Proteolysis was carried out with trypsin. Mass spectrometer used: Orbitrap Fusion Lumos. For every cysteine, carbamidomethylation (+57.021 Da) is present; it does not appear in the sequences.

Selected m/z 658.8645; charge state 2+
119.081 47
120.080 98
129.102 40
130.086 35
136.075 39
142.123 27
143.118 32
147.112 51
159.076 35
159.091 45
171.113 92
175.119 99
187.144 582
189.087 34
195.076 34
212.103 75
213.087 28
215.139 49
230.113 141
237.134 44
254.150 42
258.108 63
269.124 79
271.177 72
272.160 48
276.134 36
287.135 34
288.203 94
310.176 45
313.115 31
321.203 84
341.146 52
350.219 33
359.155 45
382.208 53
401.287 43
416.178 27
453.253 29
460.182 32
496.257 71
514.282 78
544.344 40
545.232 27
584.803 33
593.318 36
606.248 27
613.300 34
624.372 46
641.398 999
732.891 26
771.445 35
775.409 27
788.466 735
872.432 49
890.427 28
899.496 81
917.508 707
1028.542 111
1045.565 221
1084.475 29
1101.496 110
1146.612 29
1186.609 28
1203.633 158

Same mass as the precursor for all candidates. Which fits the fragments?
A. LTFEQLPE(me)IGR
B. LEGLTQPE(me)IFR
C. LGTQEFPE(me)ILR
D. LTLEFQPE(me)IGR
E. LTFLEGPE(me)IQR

Answer: C, LGTQEFPE(me)ILR. The counts of b and y ions that match are 3 for A, 3 for B, 13 for C, 3 for D and 3 for E.

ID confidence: very likely
Fragment ions:
y1 175.12
y2 288.20
y3 401.29
y4 544.34
y5 641.40
y5 2+ 321.20
y6 788.47
y7 917.51
y8 1045.57
y9 1146.61
y10 1203.63
b2 171.11
b3 272.16
y2-NH3 271.18
y5-NH3 624.37
y6-NH3 771.45
y7-H2O 899.50
y8-NH3 1028.54
y8-H2O 2+ 514.28
y10-NH3 1186.61
y10-H2O 2+ 593.32
b3-H2O 254.15
b4-H2O 382.21
a2 143.12
int(GT) 159.08
int(TQ-H2O) 212.10
int(TQ) 230.11
int(QE) 258.11
int(GTQ-H2O) 269.12
int(GTQ) 287.14
int(TQE-H2O) 341.15
int(TQE) 359.16
int(GTQE) 416.18
immonium F 120.08